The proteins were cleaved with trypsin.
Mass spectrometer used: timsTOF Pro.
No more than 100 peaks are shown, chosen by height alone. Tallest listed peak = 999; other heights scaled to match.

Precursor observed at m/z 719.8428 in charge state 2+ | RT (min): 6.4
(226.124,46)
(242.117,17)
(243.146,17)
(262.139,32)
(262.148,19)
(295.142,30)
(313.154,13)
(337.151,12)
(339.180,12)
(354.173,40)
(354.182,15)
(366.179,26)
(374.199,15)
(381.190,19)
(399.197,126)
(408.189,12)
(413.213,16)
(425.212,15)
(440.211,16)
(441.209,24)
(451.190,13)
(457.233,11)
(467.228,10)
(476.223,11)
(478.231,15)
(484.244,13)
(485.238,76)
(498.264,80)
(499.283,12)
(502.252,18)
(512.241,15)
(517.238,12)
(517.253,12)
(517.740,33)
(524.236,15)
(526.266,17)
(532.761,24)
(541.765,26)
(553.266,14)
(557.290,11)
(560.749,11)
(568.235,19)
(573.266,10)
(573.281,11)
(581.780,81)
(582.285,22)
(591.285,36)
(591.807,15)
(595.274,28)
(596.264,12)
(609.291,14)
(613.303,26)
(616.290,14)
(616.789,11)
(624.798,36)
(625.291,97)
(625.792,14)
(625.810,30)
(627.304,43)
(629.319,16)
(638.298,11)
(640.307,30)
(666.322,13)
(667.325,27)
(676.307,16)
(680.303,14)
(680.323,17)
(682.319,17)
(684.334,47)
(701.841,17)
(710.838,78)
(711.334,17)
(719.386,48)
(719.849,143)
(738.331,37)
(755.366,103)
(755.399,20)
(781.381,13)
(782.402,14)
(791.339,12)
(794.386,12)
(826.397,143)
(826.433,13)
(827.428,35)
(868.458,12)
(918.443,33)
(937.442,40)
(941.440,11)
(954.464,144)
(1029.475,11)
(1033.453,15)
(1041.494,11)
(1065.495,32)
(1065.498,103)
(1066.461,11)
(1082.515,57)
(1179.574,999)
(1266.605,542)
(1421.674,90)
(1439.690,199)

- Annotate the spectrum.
  262.139 -> y2 +DK, 399.197 -> y3 +H, 498.264 -> y4 +V, 627.304 -> y5 +E, 755.366 -> y6 +Q, 826.397 -> y7 +A, 954.464 -> y8 +Q, 1082.515 -> y9 +Q, 541.765 -> y9++, 1179.574 -> y10 +P, 1266.605 -> y11 +S, 485.238 -> b5, 613.303 -> b6 +Q, 684.334 -> b7 +A, 941.440 -> b9 +QE, 381.190 -> y3-H2O, 609.291 -> y5-H2O, 738.331 -> y6-NH3, 937.442 -> y8-NH3, 1065.495 -> y9-NH3, 532.761 -> y9-H2O++, 581.780 -> y10-NH3++, 624.798 -> y11-H2O++, 625.291 -> y11-NH3++, 242.117 -> b3-H2O, 467.228 -> b5-H2O, 595.274 -> b6-H2O, 596.264 -> b6-NH3, 666.322 -> b7-H2O, 794.386 -> b8-H2O, 710.838 -> p-H2O++, 719.849 -> p++, 354.173 -> int(PQQ), 366.179 -> int(EVH), 425.212 -> int(PQQA), 441.209 -> int(SPQQ), 582.285 -> y10-NH3++ isotope, 625.792 -> y11-NH3++ isotope, 711.334 -> p-H2O++ isotope

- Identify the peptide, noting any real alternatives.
  1. TASPQQAQEVHDK - 0.99

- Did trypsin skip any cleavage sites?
  No site was missed.

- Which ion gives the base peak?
  The peak at m/z 1179.574 is assigned to y10, which represents the last 10 residues (PQQAQEVHDK), charge 1+.